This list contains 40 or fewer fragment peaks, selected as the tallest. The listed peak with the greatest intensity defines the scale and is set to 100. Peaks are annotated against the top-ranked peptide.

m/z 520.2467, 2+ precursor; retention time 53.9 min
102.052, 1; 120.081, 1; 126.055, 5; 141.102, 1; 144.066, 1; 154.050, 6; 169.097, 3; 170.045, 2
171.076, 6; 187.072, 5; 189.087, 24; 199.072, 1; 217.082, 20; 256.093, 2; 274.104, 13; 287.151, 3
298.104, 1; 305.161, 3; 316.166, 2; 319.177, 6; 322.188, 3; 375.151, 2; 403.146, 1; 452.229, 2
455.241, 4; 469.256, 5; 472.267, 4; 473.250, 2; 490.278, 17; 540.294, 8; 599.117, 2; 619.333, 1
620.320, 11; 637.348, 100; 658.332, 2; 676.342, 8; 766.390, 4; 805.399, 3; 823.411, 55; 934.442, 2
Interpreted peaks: 322.188 [y2], 469.256 [y3], 540.294 [y4], 637.348 [y5], 319.177 [y5^2], 766.390 [y6], 823.411 [y7], 217.082 [b2], 274.104 [b3], 403.146 [b4], 305.161 [y2-17], 452.229 [y3-17], 620.320 [y5-17], 805.399 [y7-18], 934.442 [y8-18], 199.072 [b2-18], 256.093 [b3-18], 189.087 [a2], 375.151 [a4], 141.102 [int. PA-28], 169.097 [int. PA], 187.072 [int. EG], 316.166 [int. PAF], 472.267 [int. PAFR], 120.081 [imm F]
Plausible peptides:
  SEGEPAFRF	almost certain, 99%
Mods: none; Monoisotopic mass: 1038.4771 Da; Precursor error: +1.7 ppm; Bonds covered: 6 of 8; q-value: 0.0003; Taxon: Homo sapiens; Precursor neutral mass: 1038.479 Da; Stretches of unproven order: S1-E2, R8-F9

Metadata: The biological source of the sample is Homo sapiens. Measurement was carried out with no protease digestion. The measurements were made on Orbitrap Fusion.